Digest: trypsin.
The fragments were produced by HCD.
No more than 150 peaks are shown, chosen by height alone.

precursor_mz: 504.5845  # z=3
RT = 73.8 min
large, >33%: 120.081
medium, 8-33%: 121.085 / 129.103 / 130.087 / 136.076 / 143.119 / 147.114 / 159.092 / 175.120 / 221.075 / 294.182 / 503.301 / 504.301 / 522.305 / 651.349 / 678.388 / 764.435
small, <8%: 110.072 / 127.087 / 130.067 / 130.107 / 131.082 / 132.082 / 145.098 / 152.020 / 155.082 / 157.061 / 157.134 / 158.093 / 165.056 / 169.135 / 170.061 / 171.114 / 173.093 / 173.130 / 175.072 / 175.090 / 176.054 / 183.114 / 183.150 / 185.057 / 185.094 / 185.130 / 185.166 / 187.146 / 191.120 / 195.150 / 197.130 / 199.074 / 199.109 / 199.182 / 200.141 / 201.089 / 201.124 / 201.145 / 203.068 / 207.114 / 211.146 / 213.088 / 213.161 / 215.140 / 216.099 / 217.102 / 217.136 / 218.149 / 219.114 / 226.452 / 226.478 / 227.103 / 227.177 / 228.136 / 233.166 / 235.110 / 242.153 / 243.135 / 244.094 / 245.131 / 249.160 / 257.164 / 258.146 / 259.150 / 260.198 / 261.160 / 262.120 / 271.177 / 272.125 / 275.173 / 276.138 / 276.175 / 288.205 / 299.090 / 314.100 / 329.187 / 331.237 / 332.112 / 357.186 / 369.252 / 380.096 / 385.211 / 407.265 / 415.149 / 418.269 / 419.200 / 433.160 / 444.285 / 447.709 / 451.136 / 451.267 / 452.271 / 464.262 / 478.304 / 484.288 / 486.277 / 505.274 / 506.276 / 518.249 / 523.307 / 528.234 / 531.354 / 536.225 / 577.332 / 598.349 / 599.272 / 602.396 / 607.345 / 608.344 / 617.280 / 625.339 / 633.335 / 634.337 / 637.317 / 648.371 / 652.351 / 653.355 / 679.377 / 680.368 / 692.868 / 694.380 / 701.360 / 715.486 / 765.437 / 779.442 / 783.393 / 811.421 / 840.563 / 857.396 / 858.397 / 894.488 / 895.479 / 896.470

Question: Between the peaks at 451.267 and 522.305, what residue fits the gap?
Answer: The gap equals 71.038 and corresponds to alanine (A), which has a residue mass of 71.037.

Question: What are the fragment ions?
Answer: 136.076: imm Y; 651.349: y5; 522.305: y4; 175.120: y1; 764.435: y6; 652.351: y5 13C; 451.267: y3; 288.205: y2; 895.479: y7; 523.307: y4 13C; 599.272: b6-H2O; 415.149: b4-H2O; 271.177: y2-NH3; 617.280: b6; 765.437: y6 13C; 203.068: b2; 528.234: b5-H2O; 633.335: y5-H2O; 175.072: a2; 634.337: y5-H2O 13C; 158.093: y1-NH3; 653.355: y5 13C2; 332.112: b3; 452.271: y3 13C; 314.100: b3-H2O; 433.160: b4; 185.057: b2-H2O

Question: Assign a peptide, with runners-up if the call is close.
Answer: SDETIAMIEAYLR
How sure: high, 99%
Close rivals: none found

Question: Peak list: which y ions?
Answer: y1, y2, y3, y4, y5, y6 and y7.